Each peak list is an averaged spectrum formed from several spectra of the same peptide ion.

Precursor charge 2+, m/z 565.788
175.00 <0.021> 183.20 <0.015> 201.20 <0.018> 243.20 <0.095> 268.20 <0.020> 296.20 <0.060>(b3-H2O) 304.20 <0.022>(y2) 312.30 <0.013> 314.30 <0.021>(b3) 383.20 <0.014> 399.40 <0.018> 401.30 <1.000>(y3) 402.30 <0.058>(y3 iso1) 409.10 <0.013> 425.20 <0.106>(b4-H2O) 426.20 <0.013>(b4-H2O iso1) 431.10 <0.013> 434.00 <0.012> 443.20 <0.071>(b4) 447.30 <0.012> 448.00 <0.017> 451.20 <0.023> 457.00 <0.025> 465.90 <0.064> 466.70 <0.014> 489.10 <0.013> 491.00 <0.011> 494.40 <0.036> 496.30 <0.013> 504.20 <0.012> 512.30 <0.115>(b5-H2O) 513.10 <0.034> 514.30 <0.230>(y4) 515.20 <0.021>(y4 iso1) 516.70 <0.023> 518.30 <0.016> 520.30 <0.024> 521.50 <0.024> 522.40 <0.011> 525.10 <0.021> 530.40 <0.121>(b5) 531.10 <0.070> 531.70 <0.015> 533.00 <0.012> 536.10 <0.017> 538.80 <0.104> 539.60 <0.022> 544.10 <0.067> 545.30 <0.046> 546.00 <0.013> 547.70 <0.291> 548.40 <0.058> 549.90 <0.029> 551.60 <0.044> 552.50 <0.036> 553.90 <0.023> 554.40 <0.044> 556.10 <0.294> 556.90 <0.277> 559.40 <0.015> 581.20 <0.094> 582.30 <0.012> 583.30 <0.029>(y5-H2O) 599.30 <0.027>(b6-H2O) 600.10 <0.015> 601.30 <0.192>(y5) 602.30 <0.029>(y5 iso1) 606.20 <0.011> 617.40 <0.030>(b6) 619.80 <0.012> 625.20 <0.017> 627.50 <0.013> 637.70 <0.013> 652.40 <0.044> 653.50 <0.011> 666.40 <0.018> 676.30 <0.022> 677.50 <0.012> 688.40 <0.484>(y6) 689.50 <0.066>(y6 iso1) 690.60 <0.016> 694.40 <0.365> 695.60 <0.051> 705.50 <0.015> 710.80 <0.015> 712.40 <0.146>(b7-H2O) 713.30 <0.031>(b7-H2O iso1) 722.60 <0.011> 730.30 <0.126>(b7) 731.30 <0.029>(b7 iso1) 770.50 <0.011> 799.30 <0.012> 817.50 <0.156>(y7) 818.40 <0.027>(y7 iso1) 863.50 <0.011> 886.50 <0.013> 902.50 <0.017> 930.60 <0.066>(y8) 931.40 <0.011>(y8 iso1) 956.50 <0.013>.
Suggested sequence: EALESSLPER
Estimated confidence: firm, 99%
Chemical formula: C47H79N13O19
Share of listed intensity explained: 53%
Protein match: Pof6 interactor protein 1 (sip1, O42998)
Location: 1347-1356
Protein's organism: Schizosaccharomyces pombe

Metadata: The sample is from Schizosaccharomyces pombe. Precursors were fragmented using CID. Fragment tolerance: 0.5 m/z.